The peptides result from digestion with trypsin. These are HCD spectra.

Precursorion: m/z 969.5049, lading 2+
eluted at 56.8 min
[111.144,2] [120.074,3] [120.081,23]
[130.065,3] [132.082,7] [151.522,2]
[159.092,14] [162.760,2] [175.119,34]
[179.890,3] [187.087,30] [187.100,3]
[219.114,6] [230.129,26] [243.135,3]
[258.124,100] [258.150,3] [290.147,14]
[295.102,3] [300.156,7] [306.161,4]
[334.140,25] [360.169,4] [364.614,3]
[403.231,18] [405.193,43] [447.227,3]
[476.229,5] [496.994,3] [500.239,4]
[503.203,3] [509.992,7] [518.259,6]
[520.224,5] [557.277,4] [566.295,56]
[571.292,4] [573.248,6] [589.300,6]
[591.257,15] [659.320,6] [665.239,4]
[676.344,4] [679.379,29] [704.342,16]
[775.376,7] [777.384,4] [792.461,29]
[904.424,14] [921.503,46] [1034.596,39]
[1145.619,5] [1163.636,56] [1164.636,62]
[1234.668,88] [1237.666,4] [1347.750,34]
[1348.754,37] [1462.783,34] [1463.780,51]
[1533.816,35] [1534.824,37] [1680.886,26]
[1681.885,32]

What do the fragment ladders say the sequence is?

For the precursor at m/z 969.5049 in charge state 2+, the neutral mass is 1936.995 Da.

Here is the y series, read from the C-terminus and starting from water plus a proton (19.018):
y1 175.119: +156.101 = R
y2 290.147: +115.028 = D
y3 403.231: +113.084 = L/I
y4 566.295: +163.064 = Y
y5 679.379: +113.084 = L/I
y6 792.461: +113.082 = L/I
y7 921.503: +129.042 = E
y8 1034.596: +113.093 = L/I
y9 1163.636: +129.040 = E
y10 1234.668: +71.032 = A
y11 1347.750: +113.082 = L/I
y12 1462.783: +115.033 = D
y13 1533.816: +71.033 = A
y14 1680.886: +147.070 = F
Gap from the last y ion to MH+: 257.12 = a gap (could be A + W, or E + Q, in either order)

b series, N-terminal end first, starting from the mass of a proton (1.007):
b2 258.124: +257.117 = a gap (could be A + W, or E + Q, in either order)
b3 405.193: +147.069 = F
b4 476.229: +71.036 = A
b5 591.257: +115.028 = D
b6 704.342: +113.085 = L/I
b7 775.376: +71.034 = A
b8 904.424: +129.048 = E

From these steps alone: {257.117}FADLAELELLYLDR. Mass does not tell L from I, so L stands for either.

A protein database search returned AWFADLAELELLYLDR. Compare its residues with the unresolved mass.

The gap of 257.117 is AW, calculated 257.116.
Total: 1936.993 Da calculated, 1936.995 Da from the precursor.

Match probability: 99%
Fragment annotation: imm(F) = 120.08, imm(W) = 159.09, y1 = 175.12, FA internal = 219.11, a2 = 230.13, EL internal = 243.14, b2 = 258.12, y2 = 290.15, ADL internal = 300.16, FAD internal = 334.14, y3 = 403.23, b3 = 405.19, FADL internal = 447.23, b4 = 476.23, y4 = 566.30, b5-H2O = 573.25, b5 = 591.26, a6 = 676.34, y5 = 679.38, b6 = 704.34, b7 = 775.38, y6 = 792.46, b8 = 904.42, y7 = 921.50, y8 = 1034.60, y9-H2O = 1145.62, y9 = 1163.64, y9 M+1 = 1164.64, y10 = 1234.67, y11 = 1347.75, y11 M+1 = 1348.75, y12 = 1462.78, y12 M+1 = 1463.78, y13 = 1533.82, y13 M+1 = 1534.82, y14 = 1680.89, y14 M+1 = 1681.89